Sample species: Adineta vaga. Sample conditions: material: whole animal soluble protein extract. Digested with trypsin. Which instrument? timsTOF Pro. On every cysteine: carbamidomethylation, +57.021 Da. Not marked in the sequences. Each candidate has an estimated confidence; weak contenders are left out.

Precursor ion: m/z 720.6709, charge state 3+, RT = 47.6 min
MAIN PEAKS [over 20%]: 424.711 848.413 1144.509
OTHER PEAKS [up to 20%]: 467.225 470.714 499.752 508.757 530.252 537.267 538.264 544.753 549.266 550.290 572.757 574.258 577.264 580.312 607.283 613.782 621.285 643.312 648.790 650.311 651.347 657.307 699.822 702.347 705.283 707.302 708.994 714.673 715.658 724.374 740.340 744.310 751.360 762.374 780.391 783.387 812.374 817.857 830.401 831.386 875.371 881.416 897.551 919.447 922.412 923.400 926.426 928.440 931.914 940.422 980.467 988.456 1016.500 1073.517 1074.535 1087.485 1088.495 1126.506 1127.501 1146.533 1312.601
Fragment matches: y5 (549.266), y6 (650.311), y7 (751.360), y8 (848.413), y8(2+) (424.711), y9 (919.447), y10 (1016.500), y10(2+) (508.757), y11 (1073.517), y11(2+) (537.267), y18(2+) (980.467), b5 (538.264), b6 (651.347), b7 (780.391), b8 (940.422), b8(2+) (470.714), b9 (1087.485), b10 (1144.509), b10(2+) (572.757), b11(2+) (621.285), b12 (1312.601), y8-18 (830.401), y8-17 (831.386), y10-18(2+) (499.752), b7-18 (762.374), b8-18 (922.412), b10-18 (1126.506), p-18(3+) (714.673), internal SHLE (467.225), b9 M+1 (1088.495)
Candidates, best first: {"EALSHLECFGPAPTTTSADR": 0.99}
PTMs: only the fixed ones
Molecular formula: C91H142N26O33S
Calculated mass: 2158.9953 Da
Error: -2.1 ppm
Intensity explained: 73%
Bond coverage: 12 of 19
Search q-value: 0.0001